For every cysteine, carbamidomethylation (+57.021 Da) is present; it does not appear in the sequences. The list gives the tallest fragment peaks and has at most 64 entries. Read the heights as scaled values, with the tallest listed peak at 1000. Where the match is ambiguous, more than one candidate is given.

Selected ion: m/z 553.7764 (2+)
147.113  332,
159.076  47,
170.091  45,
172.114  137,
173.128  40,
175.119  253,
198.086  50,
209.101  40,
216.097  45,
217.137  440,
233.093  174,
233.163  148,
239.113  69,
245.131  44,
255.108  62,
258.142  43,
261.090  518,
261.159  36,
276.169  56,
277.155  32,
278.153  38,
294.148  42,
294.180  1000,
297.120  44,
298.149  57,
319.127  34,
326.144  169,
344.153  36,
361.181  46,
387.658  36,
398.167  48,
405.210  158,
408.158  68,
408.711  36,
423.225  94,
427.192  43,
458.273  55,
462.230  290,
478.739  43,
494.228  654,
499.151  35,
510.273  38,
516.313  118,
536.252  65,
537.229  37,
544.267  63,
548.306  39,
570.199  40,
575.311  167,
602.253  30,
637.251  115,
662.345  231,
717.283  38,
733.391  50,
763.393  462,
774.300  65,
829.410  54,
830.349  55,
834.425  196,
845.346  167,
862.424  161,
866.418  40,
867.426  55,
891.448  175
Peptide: GGTGATSLTADR, 0.50 or GGTGATSITADR, 0.50
Neutral mass: 1105.538 Da
Labelled peaks for the leading candidate: {"y1": 175.119, "y3": 361.181, "y4": 462.230, "y5": 575.311, "y6": 662.345, "y7": 763.393, "y8": 834.425, "y9": 891.448, "b3": 216.097, "b5": 344.153, "y8-H2O²⁺": 408.711, "b3-H2O": 198.086, "b4-H2O": 255.108, "b5-H2O": 326.144, "b6-H2O": 427.192}

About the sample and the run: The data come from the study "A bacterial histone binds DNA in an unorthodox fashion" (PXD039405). Digestion: trypsin. Fragmentation | HCD.